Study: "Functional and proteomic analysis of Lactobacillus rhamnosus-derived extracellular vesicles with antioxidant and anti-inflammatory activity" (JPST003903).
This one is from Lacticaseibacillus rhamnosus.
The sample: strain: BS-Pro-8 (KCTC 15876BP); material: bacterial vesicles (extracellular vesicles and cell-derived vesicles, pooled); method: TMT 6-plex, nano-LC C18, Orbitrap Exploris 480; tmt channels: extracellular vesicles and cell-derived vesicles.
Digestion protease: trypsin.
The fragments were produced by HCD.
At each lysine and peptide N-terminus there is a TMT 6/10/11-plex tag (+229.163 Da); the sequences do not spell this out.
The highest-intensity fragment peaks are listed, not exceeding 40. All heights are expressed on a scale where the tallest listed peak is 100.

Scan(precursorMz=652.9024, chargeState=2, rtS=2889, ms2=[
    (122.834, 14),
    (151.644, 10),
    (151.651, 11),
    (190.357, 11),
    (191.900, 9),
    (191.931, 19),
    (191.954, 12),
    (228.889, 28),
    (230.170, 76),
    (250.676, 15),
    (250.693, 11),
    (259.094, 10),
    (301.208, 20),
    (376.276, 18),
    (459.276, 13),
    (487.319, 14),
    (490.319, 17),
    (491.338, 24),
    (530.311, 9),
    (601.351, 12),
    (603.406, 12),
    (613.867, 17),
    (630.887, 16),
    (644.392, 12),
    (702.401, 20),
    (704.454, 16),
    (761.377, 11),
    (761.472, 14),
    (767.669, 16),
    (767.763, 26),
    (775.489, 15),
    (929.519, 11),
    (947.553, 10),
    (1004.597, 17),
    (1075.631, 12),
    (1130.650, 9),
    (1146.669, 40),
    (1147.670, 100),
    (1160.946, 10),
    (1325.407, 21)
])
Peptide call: AGTAATINK
Confidence: very strong
PTMs: only the fixed ones; Chemical formula: C51[13C]8H103N13[15N]2O17; Measured neutral mass: 1303.790 Da
Interpreted peaks:
| m/z | ion |
|---|---|
| 230.170 | cleaved tag |
| 301.208 | b1 |
| 376.276 | y1 |
| 459.276 | b3 |
| 490.319 | y2 |
| 530.311 | b4 |
| 601.351 | b5 |
| 603.406 | y3 |
| 644.392 | precursor-NH3^2 |
| 702.401 | b6 |
| 704.454 | y4 |
| 775.489 | y5 |
| 929.519 | b8 |
| 1004.597 | y8 |